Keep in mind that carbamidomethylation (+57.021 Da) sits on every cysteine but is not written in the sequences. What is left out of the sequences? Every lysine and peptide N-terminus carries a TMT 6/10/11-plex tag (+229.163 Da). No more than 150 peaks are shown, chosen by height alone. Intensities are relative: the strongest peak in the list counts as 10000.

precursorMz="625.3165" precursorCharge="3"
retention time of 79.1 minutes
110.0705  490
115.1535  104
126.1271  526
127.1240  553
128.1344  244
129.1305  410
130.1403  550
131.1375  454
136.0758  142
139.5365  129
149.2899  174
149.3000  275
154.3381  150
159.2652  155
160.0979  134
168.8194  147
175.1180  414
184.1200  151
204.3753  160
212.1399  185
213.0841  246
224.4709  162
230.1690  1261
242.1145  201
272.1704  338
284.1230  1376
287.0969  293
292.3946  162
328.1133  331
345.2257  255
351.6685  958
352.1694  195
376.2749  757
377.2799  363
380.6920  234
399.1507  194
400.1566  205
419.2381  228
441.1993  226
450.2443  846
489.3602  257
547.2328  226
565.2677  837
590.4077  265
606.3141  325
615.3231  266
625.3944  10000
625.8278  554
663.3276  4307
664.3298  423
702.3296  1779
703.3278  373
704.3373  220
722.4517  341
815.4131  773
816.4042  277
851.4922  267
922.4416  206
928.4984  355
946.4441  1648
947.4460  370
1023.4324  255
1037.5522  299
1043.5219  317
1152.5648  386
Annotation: 175.1180 y1, 450.2443 y3, 565.2677 y4, 702.3296 y5, 351.6685 y5^2, 815.4131 y6, 928.4984 y7, 1043.5219 y8, 606.3141 y10^2, 663.3276 b5, 946.4441 b8, 213.0841 internal DP, 284.1230 internal DPA, 287.0969 internal GGGD, 399.1507 internal DPAD, 110.0705 immonium H, 230.1690 cleaved tag, 126.1271 reporter ion, 127.1240 reporter ion, 128.1344 reporter ion, 129.1305 reporter ion, 130.1403 reporter ion, 131.1375 reporter ion, 352.1694 y5^2+i, 664.3298 b5+i, 703.3278 y5+i, 704.3373 y5+2i, 947.4460 b8+i
First choice: FGGGDPADIIHDFQR, very strong
Formula: C81[13C]4H125N22[15N]O25; Precursor mass error: -2.4 ppm; Cleavages seen: 8 of 14; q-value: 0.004

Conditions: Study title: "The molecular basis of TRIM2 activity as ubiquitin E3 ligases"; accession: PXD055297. Species in the dataset: Homo sapiens and Mus musculus. Experimental condition: method: TMT isobaric labelling, high pH reversed-phase fractionation, nanoLC-MS/MS DDA; fraction: fraction 11. Digestion enzyme: trypsin. The fragmentation method was HCD.